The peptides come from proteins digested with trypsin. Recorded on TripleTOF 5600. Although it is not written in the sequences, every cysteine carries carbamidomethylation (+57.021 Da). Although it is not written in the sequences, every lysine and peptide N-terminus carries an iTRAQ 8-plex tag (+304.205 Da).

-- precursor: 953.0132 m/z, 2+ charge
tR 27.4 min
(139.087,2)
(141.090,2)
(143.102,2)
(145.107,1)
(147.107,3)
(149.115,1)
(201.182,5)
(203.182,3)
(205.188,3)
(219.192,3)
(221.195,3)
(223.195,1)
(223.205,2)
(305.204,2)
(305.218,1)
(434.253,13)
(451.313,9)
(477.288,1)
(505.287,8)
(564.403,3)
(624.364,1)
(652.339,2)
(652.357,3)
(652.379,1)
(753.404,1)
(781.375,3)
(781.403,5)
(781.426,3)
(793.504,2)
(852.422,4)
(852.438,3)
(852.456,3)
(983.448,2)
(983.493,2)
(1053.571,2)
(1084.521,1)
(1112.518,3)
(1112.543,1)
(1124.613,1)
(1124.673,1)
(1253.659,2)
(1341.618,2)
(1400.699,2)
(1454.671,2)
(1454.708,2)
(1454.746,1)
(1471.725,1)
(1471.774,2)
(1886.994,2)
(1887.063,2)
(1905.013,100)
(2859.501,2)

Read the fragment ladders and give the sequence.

Precursor neutral mass is 1904.012 Da (m/z 953.0132, charge state 2+).

y-ion ladder, read starting at the C-terminus, from H2O plus a proton (19.018):
y1 451.313: +432.295 = K(+304.21)
y2 564.403: +113.090 = L/I
y4 793.504: +229.101 = maybe Q + T; order not shown
y6 1053.571: +260.067 = maybe E + M; order not shown
y7 1124.613: +71.042 = A
y8 1253.659: +129.046 = E
y10 1471.774: +218.115 = maybe A + F; order not shown
From the final y ion to the whole peptide (MH+): 433.25 = E with the terminal +304.21

b ions, from the N-terminus, starting at a proton (1.007):
b1 434.253: +433.246 = E with the terminal +304.21
b2 505.287: +71.034 = A
b3 652.357: +147.070 = F
b4 781.403: +129.046 = E
b5 852.438: +71.035 = A
b6 983.493: +131.055 = M
b7 1112.518: +129.025 = E
b9 1341.618: +229.100 = maybe Q + T; order not shown
b10 1454.708: +113.090 = L/I
The gap from the last b ion to the whole peptide (MH+, less water) is 432.30, which corresponds to K(+304.21)

Putting the steps together: EAFEAME{229.100}LK. This is not a full sequence. Any L could be I.

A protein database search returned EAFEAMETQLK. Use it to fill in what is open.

TQ weighs 229.106, for the gap of 229.100.
The peptide's calculated mass is 1904.017 Da.

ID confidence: 0.99
What each peak is: [(434.253, "b1+"), (451.313, "y1+"), (477.288, "a2+"), (505.287, "b2+"), (564.403, "y2+"), (624.364, "a3+"), (652.357, "b3+"), (753.404, "a4+"), (781.403, "b4+"), (793.504, "y4+"), (852.438, "b5+"), (983.493, "b6+"), (1053.571, "y6+"), (1084.521, "a7+"), (1112.518, "b7+"), (1124.613, "y7+"), (1253.659, "y8+"), (1341.618, "b9+"), (1454.708, "b10+"), (1454.746, "y10-NH3+"), (1471.774, "y10+"), (1905.013, "prec+")]